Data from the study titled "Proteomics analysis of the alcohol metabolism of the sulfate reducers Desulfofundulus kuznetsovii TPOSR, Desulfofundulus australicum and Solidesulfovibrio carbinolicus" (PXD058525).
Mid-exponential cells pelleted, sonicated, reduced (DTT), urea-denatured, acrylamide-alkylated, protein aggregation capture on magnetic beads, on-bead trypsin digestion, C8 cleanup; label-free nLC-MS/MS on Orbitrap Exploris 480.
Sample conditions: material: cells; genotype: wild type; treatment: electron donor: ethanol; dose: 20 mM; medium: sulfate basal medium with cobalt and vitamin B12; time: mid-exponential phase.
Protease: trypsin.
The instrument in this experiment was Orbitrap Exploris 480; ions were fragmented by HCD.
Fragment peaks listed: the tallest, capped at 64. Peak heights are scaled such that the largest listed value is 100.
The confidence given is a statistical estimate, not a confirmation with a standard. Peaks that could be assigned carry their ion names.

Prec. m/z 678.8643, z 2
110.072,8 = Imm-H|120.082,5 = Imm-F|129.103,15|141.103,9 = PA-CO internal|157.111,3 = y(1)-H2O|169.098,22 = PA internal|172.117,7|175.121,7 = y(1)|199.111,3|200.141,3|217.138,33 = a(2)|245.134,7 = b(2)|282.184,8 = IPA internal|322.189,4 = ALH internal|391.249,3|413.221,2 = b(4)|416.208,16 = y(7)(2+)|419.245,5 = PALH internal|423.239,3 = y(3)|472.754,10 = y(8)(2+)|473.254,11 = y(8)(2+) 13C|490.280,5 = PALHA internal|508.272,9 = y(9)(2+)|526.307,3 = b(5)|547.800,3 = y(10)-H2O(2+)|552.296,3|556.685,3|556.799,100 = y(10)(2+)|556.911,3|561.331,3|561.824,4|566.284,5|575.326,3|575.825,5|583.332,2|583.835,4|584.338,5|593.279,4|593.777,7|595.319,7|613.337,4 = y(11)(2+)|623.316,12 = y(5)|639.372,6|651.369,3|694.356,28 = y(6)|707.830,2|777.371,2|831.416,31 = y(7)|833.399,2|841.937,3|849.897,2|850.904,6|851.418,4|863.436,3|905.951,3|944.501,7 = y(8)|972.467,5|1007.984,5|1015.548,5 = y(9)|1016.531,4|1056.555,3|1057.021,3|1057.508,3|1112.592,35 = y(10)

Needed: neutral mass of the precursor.
It comes to 1355.714 Da, via (m/z − 1.00728) × 2.

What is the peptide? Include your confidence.
MIPALHAAEFTR, probability 99%

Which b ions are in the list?
b2, b4 and b5.